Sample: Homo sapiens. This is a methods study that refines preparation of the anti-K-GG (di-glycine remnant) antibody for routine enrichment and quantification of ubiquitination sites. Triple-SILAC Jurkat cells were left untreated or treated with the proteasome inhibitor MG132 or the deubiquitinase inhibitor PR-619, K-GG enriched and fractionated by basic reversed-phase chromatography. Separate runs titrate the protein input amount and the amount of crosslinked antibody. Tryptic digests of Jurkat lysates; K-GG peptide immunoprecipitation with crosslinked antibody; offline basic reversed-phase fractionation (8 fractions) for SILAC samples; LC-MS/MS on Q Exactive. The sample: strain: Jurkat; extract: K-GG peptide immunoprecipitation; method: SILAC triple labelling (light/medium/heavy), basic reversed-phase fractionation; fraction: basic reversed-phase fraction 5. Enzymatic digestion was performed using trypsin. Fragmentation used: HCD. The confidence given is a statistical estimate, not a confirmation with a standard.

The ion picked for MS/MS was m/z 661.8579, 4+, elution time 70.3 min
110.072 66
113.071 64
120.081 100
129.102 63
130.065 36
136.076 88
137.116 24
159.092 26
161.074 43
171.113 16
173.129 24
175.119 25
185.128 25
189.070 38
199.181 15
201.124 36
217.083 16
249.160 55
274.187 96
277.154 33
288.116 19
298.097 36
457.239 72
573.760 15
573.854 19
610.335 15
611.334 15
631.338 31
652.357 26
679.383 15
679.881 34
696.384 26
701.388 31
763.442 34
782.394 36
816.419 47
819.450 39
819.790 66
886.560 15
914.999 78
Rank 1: GMSEALKVPSSTVEYLKKHGIDVR (confidence 90%)
Formula: C116H194N32O36S | Precursor mass error: -1.1 ppm | Share of listed intensity explained: 51% | Bond coverage: 6 of 23 | Protein match: Mth938 domain-containing protein (AAMDC, Q9H7C9) | Protein's organism: Homo sapiens | Precursor neutral mass: 2643.402 Da
Peak identities:
* 110.07 = H immonium
* 136.08 = Y immonium
* 161.07 = a2
* 171.11 = GI internal
* 173.13 = TV-CO internal
* 175.12 = y1
* 185.13 = AL internal
* 189.07 = b2
* 201.12 = TV internal
* 217.08 = SE internal
* 249.16 = YL-CO internal
* 274.19 = y2
* 277.15 = YL internal
* 610.34 = y16+++
* 679.38 = y11++
* 696.38 = y6
* 819.45 = y22+++
* 819.79 = y22+++ isotope
* 915.00 = y16++